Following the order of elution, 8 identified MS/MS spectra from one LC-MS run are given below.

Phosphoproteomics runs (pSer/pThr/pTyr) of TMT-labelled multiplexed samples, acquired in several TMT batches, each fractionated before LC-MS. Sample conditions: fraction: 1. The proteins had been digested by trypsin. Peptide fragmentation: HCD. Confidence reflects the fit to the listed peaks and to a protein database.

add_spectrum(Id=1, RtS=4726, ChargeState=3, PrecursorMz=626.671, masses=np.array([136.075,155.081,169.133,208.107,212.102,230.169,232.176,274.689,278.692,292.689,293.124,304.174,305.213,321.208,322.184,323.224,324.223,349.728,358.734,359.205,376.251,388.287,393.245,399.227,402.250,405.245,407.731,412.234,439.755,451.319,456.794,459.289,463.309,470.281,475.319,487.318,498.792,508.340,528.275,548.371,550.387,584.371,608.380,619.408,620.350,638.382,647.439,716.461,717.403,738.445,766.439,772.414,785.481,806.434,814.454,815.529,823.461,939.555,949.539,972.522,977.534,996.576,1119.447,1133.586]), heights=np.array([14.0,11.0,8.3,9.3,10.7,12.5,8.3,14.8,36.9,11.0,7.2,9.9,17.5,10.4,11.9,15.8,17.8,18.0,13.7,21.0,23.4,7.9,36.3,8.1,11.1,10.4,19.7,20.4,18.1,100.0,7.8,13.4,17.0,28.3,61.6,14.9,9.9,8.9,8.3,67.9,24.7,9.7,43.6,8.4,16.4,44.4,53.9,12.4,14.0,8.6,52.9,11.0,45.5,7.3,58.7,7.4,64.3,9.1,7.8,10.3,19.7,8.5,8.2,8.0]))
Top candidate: (+304.21)-AVYQGPGSS(+79.97)PVK(+304.21) (0.98)
Residues whose order the peaks leave open: P6-G7, S8-S9
Fragment assignments: 451.319: y1; 550.387: y2; 647.439: y3; 324.223: y3++; 528.275: y7++; 376.251: b1; 475.319: b2; 638.382: b3; 766.439: b4; 823.461: b5; 977.534: b7; 716.461: y4-H3PO4; 358.734: y4-H3PO4++; 402.250: y5-H3PO4++; 806.434: b5-NH3; 1133.586: b9-H3PO4; 738.445: a4; 949.539: a7; 155.081: int GP; 212.102: int GPG; 136.075: immonium Y; 305.213: cleaved tag

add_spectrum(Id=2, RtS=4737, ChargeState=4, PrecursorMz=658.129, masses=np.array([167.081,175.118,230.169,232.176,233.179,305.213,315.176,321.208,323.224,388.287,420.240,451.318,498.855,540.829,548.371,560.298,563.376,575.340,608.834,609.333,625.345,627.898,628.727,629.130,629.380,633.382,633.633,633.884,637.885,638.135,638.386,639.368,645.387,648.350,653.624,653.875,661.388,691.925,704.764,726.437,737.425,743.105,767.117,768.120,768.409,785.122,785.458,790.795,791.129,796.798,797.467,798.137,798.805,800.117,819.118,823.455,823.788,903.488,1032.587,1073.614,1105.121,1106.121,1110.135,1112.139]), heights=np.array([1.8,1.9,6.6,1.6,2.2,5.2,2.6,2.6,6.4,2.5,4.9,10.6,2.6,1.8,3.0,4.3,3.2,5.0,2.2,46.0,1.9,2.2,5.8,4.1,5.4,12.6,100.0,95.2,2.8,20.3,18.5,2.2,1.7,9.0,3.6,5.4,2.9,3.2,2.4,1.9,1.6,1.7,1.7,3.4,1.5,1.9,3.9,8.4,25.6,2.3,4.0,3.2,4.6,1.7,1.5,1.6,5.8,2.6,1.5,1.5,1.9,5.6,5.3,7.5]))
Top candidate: (+304.21)-DLDK(+304.21)S(+79.97)QEEIK(+304.21)K(+304.21) (0.95)
Residues whose order the peaks leave open: L2-D3, I9-K10
Fragment assignments: 451.318: y1; 498.855: y3++; 563.376: y4++; 627.898: y5++; 691.925: y6++; 661.388: y8+++; 737.425: y10+++; 420.240: b1; 648.350: b3; 540.829: b4++; 726.437: y7-H3PO4++; 575.340: b5-H3PO4++; 639.368: b6-H3PO4++; 768.409: b8-H3PO4++; 633.633: p-H3PO4++++; 653.624: p-H2O++++; 653.875: p-NH3++++; 305.213: cleaved tag; 633.884: p-H3PO4++++ 13C

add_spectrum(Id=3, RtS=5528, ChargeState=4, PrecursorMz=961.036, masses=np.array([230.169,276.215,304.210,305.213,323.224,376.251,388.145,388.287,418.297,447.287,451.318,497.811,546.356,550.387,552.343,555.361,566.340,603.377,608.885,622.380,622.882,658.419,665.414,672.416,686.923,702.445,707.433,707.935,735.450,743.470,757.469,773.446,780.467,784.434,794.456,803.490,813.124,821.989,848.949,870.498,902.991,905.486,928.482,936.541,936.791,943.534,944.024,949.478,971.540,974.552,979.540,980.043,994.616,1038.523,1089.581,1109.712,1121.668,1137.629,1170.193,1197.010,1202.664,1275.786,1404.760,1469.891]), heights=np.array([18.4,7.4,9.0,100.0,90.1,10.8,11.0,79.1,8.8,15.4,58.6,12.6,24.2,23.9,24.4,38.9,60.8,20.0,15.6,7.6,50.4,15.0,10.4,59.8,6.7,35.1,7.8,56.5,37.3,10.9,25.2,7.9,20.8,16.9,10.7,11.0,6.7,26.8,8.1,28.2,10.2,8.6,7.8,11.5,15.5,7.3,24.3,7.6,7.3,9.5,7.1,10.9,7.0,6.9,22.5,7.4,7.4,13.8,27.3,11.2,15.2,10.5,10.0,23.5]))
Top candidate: (+304.21)-AAVGVTGNDITTPPNK(+304.21)EPPPS(+79.97)PEK(+304.21)K(+304.21) (0.98)
Residues whose order the peaks leave open: G7-N8, P13-E17, P18-S21, P22-K24
Fragment assignments: 451.318: y1; 1109.712: y4; 555.361: y4++; 784.434: y8++; 813.124: y13+++; 376.251: b1; 447.287: b2; 546.356: b3; 603.377: b4; 702.445: b5; 803.490: b6; 974.552: b8; 1089.581: b9; 1202.664: b10; 1404.760: b12; 1137.629: b17++; 1275.786: y6-H3PO4; 686.923: y7-H3PO4++; 1469.891: y8-H3PO4; 735.450: y8-H3PO4++; 1121.668: y12-H3PO4++; 1170.193: y13-H3PO4++; 936.541: p-H3PO4++++; 388.145: int TGND; 773.446: int PNK(+304.21)E; 870.498: int PPNK(+304.21)E; 305.213: cleaved tag; 936.791: p-H3PO4++++ 13C

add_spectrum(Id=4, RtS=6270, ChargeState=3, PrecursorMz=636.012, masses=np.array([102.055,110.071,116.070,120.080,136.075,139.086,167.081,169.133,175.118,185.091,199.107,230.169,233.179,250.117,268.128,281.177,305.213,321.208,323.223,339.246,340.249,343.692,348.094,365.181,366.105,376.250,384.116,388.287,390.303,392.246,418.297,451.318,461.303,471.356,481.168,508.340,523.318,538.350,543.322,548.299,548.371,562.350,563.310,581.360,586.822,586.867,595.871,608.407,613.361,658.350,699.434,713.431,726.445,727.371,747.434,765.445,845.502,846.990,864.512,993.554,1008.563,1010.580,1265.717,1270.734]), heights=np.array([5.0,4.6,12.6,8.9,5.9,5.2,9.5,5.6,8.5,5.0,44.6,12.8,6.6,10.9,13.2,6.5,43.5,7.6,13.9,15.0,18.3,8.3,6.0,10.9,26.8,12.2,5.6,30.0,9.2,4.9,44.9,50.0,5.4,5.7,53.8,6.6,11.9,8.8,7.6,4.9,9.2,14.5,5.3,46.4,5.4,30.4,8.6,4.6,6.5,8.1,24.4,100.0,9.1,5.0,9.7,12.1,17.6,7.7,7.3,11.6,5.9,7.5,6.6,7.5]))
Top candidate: (+304.21)-LYPSVEK(+304.21)PST(+79.97)P (0.90); alternatively (+304.21)-LYPSVEK(+304.21)PS(+79.97)TP (0.10)
These differ only in where the modification sits.
Residues whose order the peaks leave open: P3-S4, S9-T10
Fragment assignments under the best match: 116.070: y1; 384.116: y3; 481.168: y4; 418.297: b1; 581.360: b2; 765.445: b4; 864.512: b5; 993.554: b6; 713.431: b7++; 199.107: y2-H3PO4; 366.105: y3-H2O; 747.434: b4-H2O; 846.990: b10-H3PO4++; 390.303: a1; 167.081: int PS-H2O; 185.091: int PS; 562.350: int EK(+304.21); 845.502: int PSVEK(+304.21); 102.055: immonium E; 136.075: immonium Y; 305.213: cleaved tag

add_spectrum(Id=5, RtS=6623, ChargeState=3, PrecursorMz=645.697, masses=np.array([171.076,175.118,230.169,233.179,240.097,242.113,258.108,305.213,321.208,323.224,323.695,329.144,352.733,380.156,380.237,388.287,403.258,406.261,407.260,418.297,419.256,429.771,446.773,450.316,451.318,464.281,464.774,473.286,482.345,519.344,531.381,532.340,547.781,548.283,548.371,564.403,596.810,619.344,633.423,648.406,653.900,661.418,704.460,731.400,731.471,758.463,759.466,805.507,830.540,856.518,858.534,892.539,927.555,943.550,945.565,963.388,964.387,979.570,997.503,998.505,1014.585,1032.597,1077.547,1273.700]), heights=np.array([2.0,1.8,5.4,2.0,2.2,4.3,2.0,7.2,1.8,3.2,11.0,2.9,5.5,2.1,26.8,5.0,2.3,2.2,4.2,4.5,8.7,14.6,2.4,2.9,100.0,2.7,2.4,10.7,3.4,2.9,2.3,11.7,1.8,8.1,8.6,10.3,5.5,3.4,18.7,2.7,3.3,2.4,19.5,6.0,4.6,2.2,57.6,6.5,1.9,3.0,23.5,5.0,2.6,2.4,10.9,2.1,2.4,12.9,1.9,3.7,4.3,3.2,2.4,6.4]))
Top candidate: (+304.21)-NLNLVSSTAS(+79.97)IK(+304.21) (0.99)
Residues whose order the peaks leave open: N3-L4, T8-A9
Fragment assignments: 451.318: y1; 564.403: y2; 731.400: y3; 1077.547: y7; 419.256: b1; 532.340: b2; 759.466: b4; 858.534: b5; 945.565: b6; 1032.597: b7; 633.423: y3-H3PO4; 704.460: y4-H3PO4; 352.733: y4-H3PO4++; 805.507: y5-H3PO4; 403.258: y5-H3PO4++; 892.539: y6-H3PO4; 446.773: y6-H3PO4++; 979.570: y7-H3PO4; 927.555: b6-H2O; 1014.585: b7-H2O; 1273.700: b10-H3PO4; 731.471: a4; 830.540: a5; 305.213: cleaved tag

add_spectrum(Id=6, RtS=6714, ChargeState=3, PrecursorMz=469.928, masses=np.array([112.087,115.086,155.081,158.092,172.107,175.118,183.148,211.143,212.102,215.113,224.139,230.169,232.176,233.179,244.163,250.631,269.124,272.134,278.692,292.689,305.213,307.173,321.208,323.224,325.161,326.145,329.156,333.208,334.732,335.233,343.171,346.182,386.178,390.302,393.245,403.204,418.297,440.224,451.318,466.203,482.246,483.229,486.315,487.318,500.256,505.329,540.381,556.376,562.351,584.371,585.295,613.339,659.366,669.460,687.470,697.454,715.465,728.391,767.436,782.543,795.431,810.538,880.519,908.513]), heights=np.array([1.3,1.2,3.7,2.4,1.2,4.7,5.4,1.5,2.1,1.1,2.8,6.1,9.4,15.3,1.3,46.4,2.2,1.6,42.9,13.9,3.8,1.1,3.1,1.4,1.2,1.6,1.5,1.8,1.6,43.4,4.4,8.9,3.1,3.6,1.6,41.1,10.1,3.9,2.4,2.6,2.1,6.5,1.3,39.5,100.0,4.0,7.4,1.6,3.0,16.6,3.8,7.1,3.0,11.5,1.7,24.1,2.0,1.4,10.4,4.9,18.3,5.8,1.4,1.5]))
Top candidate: (+304.21)-LS(+79.97)PLLPGGGGR (0.99)
Residues whose order the peaks leave open: P3-L4
Fragment assignments: 175.118: y1; 346.182: y4; 403.204: y5; 500.256: y6; 250.631: y6++; 613.339: y7; 307.173: y7++; 418.297: b1; 585.295: b2; 795.431: b4; 908.513: b5; 158.092: y1-NH3; 215.113: y2-NH3; 272.134: y3-NH3; 329.156: y4-NH3; 386.178: y5-NH3; 483.229: y6-NH3; 487.318: b2-H3PO4; 584.371: b3-H3PO4; 697.454: b4-H3PO4; 810.538: b5-H3PO4; 390.302: a1; 767.436: a4; 880.519: a5; 155.081: int PG; 183.148: int PL-CO; 211.143: int PL; 212.102: int PGG; 269.124: int PGGG; 326.145: int PGGGG; 112.087: immonium R-NH3; 305.213: cleaved tag

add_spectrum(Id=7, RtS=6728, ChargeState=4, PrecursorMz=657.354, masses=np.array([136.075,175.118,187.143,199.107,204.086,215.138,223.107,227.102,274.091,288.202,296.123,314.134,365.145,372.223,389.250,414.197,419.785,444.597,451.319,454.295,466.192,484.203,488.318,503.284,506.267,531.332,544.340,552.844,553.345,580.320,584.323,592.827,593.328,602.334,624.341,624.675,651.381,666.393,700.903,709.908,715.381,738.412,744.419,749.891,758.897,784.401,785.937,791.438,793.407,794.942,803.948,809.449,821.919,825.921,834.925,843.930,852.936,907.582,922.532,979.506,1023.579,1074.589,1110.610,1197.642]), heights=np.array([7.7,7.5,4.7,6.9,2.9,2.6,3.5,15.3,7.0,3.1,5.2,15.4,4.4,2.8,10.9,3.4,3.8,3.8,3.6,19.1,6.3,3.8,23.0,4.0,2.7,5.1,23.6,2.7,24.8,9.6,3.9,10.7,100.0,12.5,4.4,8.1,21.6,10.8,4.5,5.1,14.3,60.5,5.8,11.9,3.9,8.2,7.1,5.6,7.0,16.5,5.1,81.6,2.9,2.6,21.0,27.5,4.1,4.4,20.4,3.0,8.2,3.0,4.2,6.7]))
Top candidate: (+304.21)-TK(+304.21)S(+79.97)PTPESSTIASYVTLR (0.90); alternatively (+304.21)-T(+79.97)K(+304.21)SPTPESSTIASYVTLR (0.05)
These differ only in where the modification sits.
Residues whose order the peaks leave open: T1-K2, P4-T5, P6-E7
Fragment assignments under the best match: 175.118: y1; 288.202: y2; 389.250: y3; 488.318: y4; 651.381: y5; 738.412: y6; 809.449: y7; 922.532: y8; 1023.579: y9; 1110.610: y10; 1197.642: y11; 419.785: b2++; 503.284: b3++; 602.334: b5++; 715.381: b7++; 758.897: b8++; 852.936: b10++; 372.223: y3-NH3; 791.438: y7-H2O; 907.582: b3-H3PO4; 454.295: b3-H3PO4++; 553.345: b5-H3PO4++; 593.328: b5-H2O++; 666.393: b7-H3PO4++; 709.908: b8-H3PO4++; 749.891: b8-H2O++; 793.407: b9-H2O++; 803.948: b10-H3PO4++; 843.930: b10-H2O++; 979.506: b13-H2O++; 187.143: int TI-CO; 199.107: int PT; 215.138: int TI; 227.102: int PE; 296.123: int PES-H2O; 314.134: int PES; 136.075: immonium Y

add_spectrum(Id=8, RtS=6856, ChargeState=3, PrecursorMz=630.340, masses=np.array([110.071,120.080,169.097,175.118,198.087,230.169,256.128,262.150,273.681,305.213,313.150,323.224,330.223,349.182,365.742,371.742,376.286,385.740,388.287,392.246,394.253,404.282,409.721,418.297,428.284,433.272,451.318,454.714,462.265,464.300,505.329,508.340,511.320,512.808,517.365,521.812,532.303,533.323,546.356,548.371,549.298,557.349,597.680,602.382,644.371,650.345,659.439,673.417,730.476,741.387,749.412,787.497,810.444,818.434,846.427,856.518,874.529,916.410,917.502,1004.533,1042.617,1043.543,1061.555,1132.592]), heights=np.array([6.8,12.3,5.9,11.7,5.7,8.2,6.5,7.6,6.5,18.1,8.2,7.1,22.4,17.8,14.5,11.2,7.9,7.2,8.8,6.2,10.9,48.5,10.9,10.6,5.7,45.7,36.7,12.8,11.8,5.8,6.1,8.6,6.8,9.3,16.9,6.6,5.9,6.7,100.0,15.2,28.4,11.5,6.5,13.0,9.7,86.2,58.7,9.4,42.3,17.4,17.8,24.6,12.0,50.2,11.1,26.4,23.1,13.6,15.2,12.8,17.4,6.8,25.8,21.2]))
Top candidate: (+304.21)-QLLAGSVS(+79.97)VTSLSSR (0.99)
Residues whose order the peaks leave open: none
Fragment assignments: 175.118: y1; 262.150: y2; 349.182: y3; 462.265: y4; 549.298: y5; 650.345: y6; 749.412: y7; 916.410: y8; 433.272: b1; 546.356: b2; 659.439: b3; 730.476: b4; 787.497: b5; 874.529: b6; 818.434: y8-H3PO4; 409.721: y8-H3PO4++; 917.502: y9-H3PO4; 1004.533: y10-H3PO4; 1061.555: y11-H3PO4; 1132.592: y12-H3PO4; 856.518: b6-H2O; 1042.617: b8-H3PO4; 597.680: p-H3PO4+++; 305.213: cleaved tag